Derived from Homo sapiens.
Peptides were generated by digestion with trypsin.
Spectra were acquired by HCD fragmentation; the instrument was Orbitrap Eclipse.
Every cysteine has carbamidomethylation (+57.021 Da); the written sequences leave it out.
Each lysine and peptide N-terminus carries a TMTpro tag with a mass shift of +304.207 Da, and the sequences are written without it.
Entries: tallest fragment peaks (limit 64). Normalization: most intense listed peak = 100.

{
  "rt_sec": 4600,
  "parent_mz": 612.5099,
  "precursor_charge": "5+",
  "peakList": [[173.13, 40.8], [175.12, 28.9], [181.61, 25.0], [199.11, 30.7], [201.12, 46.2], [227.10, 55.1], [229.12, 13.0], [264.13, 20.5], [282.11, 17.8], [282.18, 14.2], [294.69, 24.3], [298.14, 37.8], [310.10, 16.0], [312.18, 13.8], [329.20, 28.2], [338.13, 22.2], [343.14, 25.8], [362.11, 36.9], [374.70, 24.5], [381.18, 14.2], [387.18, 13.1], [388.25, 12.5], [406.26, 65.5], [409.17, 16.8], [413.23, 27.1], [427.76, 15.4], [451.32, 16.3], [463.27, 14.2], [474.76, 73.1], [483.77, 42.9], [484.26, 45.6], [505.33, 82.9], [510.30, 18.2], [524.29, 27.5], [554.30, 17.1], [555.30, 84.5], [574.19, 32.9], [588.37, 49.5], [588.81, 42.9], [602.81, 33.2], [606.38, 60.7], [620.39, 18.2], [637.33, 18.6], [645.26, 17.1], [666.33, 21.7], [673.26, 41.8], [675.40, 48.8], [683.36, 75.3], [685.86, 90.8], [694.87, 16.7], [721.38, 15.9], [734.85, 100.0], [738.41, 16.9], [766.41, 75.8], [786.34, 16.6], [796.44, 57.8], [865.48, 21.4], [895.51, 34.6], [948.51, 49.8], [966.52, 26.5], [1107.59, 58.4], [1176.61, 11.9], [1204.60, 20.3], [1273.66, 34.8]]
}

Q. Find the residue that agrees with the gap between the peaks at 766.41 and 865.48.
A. The residue mass of valine (V) is 99.07, which matches the gap of 99.07.

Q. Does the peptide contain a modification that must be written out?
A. Yes, the following: phosphorylation on S15.

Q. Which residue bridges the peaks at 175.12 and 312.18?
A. Observed 137.06, residue mass 137.06, matched to histidine (H).

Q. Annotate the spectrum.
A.
175.12  y1
312.18  y2
413.23  y3
484.26  y4
555.30  y5
683.36  y6
796.44  y7
895.51  y8
1107.59  y10
554.30  y10^2
734.85  y13^2
406.26  b1
505.33  b2
606.38  b3
766.41  b4
865.48  b5
966.52  b6
666.33  y6-NH3
1176.61  y11-H3PO4
588.81  y11-H3PO4^2
1273.66  y12-H3PO4
637.33  y12-H3PO4^2
685.86  y13-H3PO4^2
721.38  y14-H3PO4^2
588.37  b3-H2O
948.51  b6-H2O
738.41  a4
173.13  internal VT-CO
199.11  internal EP-CO
201.12  internal VT
227.10  internal EP
229.12  internal VE
298.14  internal PEA
362.11  internal PPS[Phospho]
574.19  internal PPS[Phospho]PD
673.26  internal PPS[Phospho]PDV

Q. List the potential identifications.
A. TVTCVTVVEPEAPPS[Phospho]PDVLQAATHR, confident, 99%

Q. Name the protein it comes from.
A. PHD and RING finger domain-containing protein 1 (PHRF1, Q9P1Y6), residues 959 to 983.